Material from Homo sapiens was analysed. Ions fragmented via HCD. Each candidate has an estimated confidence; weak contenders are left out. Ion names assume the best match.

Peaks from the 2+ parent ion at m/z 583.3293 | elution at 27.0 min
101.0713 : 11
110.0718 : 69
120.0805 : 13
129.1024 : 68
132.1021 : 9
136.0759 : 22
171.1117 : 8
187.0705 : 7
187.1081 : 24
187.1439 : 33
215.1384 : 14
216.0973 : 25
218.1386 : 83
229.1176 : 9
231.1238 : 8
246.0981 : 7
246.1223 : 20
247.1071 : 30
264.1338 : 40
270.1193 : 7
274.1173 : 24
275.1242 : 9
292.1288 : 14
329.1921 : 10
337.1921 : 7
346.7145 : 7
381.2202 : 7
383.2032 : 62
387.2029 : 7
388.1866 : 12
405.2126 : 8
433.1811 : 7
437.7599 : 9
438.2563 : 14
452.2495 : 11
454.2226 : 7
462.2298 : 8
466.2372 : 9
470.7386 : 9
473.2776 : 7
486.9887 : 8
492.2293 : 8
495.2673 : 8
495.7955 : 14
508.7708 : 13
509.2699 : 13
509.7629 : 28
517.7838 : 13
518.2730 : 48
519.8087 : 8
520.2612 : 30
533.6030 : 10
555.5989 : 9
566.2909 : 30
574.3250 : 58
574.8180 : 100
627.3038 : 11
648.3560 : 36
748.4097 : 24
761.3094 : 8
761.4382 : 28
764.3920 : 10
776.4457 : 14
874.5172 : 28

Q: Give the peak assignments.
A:
- y1, 132.1021
- y3, 383.2032
- y4, 520.2612
- y5, 648.3560
- y6, 761.4382
- y6++, 381.2202
- y7, 874.5172
- y7++, 437.7599
- b2, 292.1288
- b3, 405.2126
- b8++, 517.7838
- y2-NH3, 229.1176
- b2-H2O, 274.1173
- b3-H2O, 387.2029
- b3-NH3, 388.1866
- b7-NH3++, 452.2495
- b8-H2O++, 508.7708
- b8-NH3++, 509.2699
- a1, 101.0713
- a2, 264.1338
- p-H2O++, 574.3250
- p-NH3++, 574.8180
- int(HH), 275.1242
- imm(H), 110.0718
- imm(Y), 136.0759

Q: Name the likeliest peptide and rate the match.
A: QYLIKHHNI (99%)

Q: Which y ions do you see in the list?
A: y1, y3, y4, y5, y6 and y7.

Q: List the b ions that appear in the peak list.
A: b2, b3 and b8.